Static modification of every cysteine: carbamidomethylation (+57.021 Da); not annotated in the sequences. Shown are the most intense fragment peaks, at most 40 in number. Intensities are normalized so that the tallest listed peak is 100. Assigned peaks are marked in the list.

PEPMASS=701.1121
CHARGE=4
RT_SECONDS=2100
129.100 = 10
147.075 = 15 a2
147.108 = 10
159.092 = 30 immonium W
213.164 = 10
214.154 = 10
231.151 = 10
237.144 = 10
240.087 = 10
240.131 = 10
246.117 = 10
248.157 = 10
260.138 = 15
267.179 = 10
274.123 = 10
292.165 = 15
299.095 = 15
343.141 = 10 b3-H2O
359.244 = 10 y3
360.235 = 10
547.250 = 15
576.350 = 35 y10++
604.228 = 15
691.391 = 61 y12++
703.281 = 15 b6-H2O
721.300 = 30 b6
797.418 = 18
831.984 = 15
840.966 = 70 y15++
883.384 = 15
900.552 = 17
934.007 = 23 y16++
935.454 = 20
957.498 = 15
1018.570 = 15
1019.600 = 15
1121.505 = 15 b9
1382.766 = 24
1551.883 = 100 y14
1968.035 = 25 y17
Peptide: SSWTCVLTWEGITEPRPLVTEAIR
ID confidence: 0.90
Close rivals: nothing close
Molecular formula: C125H197N33O38S; Precursor error: -0.9 ppm; Bonds covered: 8 of 23; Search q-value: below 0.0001; Observed mass: 2800.419 Da

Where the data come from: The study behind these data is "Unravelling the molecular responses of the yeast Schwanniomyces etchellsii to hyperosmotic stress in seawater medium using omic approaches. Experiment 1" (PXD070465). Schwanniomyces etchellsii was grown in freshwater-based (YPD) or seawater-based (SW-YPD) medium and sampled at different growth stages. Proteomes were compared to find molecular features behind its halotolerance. Experimental condition: organism: Schwanniomyces etchellsii; strain: CECT 11406; material: yeast cells. The proteins underwent trypsin digestion. The mass spectrometer was TripleTOF 6600+.